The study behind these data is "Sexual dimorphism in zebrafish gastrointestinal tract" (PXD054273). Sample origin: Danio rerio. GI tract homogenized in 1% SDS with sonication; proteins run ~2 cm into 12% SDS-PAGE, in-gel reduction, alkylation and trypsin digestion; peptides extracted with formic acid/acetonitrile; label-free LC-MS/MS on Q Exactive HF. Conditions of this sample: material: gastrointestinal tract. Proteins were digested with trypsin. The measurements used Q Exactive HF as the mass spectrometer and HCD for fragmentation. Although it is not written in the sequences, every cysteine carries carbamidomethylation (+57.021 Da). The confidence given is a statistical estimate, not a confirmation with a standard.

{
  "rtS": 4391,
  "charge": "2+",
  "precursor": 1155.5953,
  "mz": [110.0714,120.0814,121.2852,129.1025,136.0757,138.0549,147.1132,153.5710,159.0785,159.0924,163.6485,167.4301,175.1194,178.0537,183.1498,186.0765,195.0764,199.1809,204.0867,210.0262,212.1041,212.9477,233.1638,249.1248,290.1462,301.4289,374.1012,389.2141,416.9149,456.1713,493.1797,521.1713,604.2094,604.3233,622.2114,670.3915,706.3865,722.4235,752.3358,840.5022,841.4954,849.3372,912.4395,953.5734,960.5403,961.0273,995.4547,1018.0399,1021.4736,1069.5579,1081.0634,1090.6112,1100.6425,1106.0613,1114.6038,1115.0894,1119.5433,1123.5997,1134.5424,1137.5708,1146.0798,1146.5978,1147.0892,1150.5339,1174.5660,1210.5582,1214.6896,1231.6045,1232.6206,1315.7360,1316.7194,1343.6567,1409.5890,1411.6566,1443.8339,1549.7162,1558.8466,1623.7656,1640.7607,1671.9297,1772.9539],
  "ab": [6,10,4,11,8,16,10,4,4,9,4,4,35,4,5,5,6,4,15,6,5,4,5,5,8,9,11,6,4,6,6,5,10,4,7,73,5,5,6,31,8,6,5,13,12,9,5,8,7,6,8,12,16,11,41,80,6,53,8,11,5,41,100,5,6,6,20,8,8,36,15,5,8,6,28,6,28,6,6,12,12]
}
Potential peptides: {"QM[Oxidation]DFTLDKTNFLGLPALVDR": "near certain, 99%"}
Elemental formula: C103H164N26O32S
Theoretical neutral mass: 2309.1726 Da
Precursor mass error: +1.5 ppm
From protein: Sucrase-isomaltase, intestinal (si, A0AC58HWA7)
Protein positions: 1244-1263
Species: Danio rerio
Observed mass: 2309.176 Da
Order taken from the database: Q1-M2, F4-T5, G13-L14, P15-L17
Peak assignments: 120.08: immonium F, 175.12: y1, 212.10: b2-CH4SO, 249.12: int FT, 290.15: y2, 374.10: b3-NH3, 389.21: y3, 521.17: b4-NH3, 622.21: b5-NH3, 670.39: y6, 722.42: y13^2, 752.34: b6, 840.50: y8, 849.34: b7-H2O, 953.57: y9, 960.54: y17^2, 995.45: b8, 1018.04: y18^2, 1100.64: y10, 1123.60: parent-CH4SO^2, 1146.60: parent-H2O^2, 1147.09: parent-NH3^2, 1210.56: b10, 1214.69: y11, 1315.74: y12, 1443.83: y13, 1558.85: y14, 1623.77: b14-NH3, 1671.93: y15